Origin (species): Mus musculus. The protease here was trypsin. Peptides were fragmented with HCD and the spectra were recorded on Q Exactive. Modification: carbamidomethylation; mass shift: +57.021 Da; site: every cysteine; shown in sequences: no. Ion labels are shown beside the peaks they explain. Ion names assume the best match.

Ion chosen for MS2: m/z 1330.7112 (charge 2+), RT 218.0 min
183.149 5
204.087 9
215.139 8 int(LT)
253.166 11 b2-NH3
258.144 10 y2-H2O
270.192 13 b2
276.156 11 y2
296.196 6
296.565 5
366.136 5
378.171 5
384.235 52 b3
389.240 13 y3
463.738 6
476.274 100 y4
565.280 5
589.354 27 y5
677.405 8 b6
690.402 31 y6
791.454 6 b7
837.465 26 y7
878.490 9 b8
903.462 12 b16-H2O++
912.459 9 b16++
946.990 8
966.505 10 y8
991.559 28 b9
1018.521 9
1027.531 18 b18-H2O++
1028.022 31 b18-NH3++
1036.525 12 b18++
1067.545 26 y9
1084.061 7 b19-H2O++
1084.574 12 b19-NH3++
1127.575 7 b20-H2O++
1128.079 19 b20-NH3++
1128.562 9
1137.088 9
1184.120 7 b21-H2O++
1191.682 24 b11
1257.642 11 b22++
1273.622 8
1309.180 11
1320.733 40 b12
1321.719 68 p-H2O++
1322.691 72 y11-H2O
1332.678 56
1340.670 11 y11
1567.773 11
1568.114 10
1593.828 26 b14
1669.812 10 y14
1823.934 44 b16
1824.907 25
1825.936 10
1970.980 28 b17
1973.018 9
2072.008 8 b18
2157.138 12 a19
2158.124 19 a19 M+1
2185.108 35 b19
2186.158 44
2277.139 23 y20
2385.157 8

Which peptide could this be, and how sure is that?
1) LRNPPVNSLSLECLTEFTISLEK 0.90

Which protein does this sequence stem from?
Enoyl-CoA delta isomerase 1, mitochondrial (Eci1, P42125), residues 49 to 71.